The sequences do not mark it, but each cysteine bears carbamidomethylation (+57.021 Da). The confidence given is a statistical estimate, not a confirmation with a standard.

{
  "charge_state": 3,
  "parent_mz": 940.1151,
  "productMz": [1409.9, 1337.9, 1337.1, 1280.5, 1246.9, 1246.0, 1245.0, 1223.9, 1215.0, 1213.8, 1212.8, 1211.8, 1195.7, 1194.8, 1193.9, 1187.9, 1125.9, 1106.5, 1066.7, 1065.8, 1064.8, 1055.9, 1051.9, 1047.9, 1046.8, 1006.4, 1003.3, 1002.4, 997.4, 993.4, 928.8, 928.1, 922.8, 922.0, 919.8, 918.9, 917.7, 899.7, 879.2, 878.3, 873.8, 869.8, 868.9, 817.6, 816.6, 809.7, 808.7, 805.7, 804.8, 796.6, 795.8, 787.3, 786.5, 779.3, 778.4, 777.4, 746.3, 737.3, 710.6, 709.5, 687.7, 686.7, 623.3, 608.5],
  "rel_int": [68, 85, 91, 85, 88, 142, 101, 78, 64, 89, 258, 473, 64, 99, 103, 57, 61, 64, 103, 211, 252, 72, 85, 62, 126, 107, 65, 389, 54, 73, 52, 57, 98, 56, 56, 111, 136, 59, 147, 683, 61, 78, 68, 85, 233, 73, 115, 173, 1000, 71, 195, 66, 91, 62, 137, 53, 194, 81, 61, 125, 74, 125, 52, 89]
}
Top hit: DKYYFVTFFPTGGTEQEVTSM[Oxidation]INK
Estimated confidence: highly likely
Mods: oxidation on M21; Elemental formula: C129H188N28O41S; Calculated mass: 2817.3207 Da; Share of listed intensity explained: 59%; Bonds covered: 9 of 23; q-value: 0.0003; Source protein: Glycoside hydrolase family 71 protein (SELMODRAFT_73523, D8QMT1); Species: Selaginella moellendorffii; Measured neutral mass: 2817.323 Da
Explained peaks:
- y5, 608.5
- y6, 709.5
- y7, 808.7
- y9, 1065.8
- y15^2, 804.8
- y16^2, 878.3
- y18^2, 1002.4
- y19^2, 1051.9
- b6, 816.6
- b7, 917.7
- b8, 1064.8
- b9, 1211.8
- b17^2, 1006.4
- b18^2, 1055.9
- y15-H2O^2, 795.8
- b7-H2O, 899.7
- b9-H2O, 1193.9
- b18-H2O^2 or b8-H2O, 1046.8
- y6 isotope, 710.6
- y7 isotope, 809.7
- b6 isotope, 817.6
- y9 isotope, 1066.7
- b9 isotope, 1212.8

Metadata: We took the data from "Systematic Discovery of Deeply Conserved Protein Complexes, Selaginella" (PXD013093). The sample was prepared from Selaginella moellendorffii. Conditions of this sample: run type: fraction series; material: green tissue; extract: native protein extract, size exclusion chromatography; fraction: SEC fraction 30. The enzyme used for digestion was trypsin. Spectra from Orbitrap Fusion Lumos. Fragments were measured at unit resolution, so match them within 0.5 m/z.